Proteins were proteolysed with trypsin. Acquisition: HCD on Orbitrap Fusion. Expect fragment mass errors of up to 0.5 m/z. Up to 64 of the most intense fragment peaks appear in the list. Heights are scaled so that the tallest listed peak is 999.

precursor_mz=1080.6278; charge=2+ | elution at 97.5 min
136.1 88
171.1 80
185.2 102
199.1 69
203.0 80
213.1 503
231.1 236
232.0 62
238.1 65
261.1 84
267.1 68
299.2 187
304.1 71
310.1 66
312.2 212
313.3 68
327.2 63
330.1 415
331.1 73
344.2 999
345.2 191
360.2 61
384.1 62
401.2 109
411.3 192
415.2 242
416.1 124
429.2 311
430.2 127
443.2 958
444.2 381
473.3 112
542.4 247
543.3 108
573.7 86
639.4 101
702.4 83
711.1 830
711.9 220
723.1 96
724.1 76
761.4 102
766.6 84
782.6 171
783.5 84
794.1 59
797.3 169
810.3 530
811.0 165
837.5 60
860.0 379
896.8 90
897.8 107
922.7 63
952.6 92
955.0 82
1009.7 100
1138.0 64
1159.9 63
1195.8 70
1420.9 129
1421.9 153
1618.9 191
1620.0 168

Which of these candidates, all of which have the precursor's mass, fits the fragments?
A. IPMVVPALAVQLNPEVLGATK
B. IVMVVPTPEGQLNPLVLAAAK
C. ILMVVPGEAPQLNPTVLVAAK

B, peptide IVMVVPTPEGQLNPLVLAAAK.

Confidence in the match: almost certain
Interpreted peaks: {"y4": 360.2, "y5": 473.3, "y8": 782.6, "y9": 896.8, "y10": 1009.7, "y11": 1138.0, "y14": 1420.9, "y14^2": 711.1, "y15^2": 761.4, "y16": 1618.9, "y16^2": 810.3, "y17^2": 860.0, "b2": 213.1, "b3": 344.2, "b4": 443.2, "b5": 542.4, "b6": 639.4, "b8": 837.5, "b3-NH3": 327.2, "a2": 185.2, "a4": 415.2, "b4+i": 444.2, "b5+i": 543.3, "y8+i": 783.5, "y16+i": 1620.0}